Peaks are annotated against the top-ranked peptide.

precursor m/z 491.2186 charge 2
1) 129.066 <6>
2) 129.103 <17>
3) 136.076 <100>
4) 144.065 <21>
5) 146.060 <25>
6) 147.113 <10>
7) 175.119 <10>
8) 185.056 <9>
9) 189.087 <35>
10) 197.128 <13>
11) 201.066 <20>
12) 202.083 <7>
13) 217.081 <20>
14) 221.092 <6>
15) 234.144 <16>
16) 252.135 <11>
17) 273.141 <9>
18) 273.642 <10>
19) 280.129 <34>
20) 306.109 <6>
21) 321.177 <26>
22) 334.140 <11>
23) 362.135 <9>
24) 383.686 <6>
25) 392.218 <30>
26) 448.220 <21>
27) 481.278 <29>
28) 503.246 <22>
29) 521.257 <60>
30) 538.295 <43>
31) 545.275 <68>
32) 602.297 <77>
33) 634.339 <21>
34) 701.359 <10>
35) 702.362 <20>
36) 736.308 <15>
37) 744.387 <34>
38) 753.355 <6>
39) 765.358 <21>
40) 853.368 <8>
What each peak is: 129.103 y1-H2O, 136.076 imm Y, 147.113 y1, 189.087 a2, 217.081 b2, 221.092 internal YG, 252.135 internal GPP, 273.141 y5^2+, 334.140 y3-NH3, 362.135 b3-H2O, 448.220 y4, 481.278 y5-CH4SO, 538.295 y6-CH4SO, 545.275 y5, 602.297 y6, 701.359 y7-CH4SO, 765.358 y7
Best match: DTYGPPM(ox)GK (near certain)
PTMs: oxidation on M7; Chemical formula: C42H64N10O15S; Bond coverage: 5 of 8; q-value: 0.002; Observed mass: 980.423 Da; Order not fixed by the main ion series: D1-T2, P6-G8

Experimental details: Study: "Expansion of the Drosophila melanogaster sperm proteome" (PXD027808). Source organism: Drosophila melanogaster. Sample details: strain: w1118; material: sperm from seminal vesicles; time: 7 days old; medium: cornmeal medium. Peptides were generated by digestion with trypsin. Tandem mass spectra were obtained on Q Exactive.